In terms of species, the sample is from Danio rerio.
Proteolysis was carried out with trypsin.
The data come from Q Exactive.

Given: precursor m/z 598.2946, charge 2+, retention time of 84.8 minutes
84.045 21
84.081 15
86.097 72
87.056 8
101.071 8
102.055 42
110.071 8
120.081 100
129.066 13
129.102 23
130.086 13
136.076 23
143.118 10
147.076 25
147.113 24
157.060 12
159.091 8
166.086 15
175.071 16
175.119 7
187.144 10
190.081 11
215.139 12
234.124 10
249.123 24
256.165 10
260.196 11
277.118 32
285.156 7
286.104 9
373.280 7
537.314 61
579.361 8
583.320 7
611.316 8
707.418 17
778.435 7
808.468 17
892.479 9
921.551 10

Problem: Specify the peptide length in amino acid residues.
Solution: Residue count: 10.

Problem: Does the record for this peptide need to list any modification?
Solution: Nope.

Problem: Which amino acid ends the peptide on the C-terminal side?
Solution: Lysine (K).

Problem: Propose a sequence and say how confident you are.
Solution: SSENFEELLK (prob. 99%)

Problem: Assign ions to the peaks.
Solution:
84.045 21 imm(E-H2O)
84.081 15 imm(K-NH3)
86.097 72 imm(L/I)
87.056 8 imm(N)
101.071 8 ?
102.055 42 imm(E)
110.071 8 ?
120.081 100 imm(F)
129.066 13 ?
129.102 23 y1-H2O
130.086 13 y1-NH3
136.076 23 ?
143.118 10 ?
147.076 25 a2
147.113 24 y1
157.060 12 b2-H2O
159.091 8 ?
166.086 15 ?
175.071 16 b2
175.119 7 ?
187.144 10 ?
190.081 11 ?
215.139 12 ?
234.124 10 ?
249.123 24 internal-FE-CO
256.165 10 ?
260.196 11 y2
277.118 32 internal-FE
285.156 7 ?
286.104 9 b3-H2O
373.280 7 y3
537.314 61 ?
579.361 8 ?
583.320 7 ?
611.316 8 ?
707.418 17 ?
778.435 7 y6
808.468 17 ?
892.479 9 y7
921.551 10 ?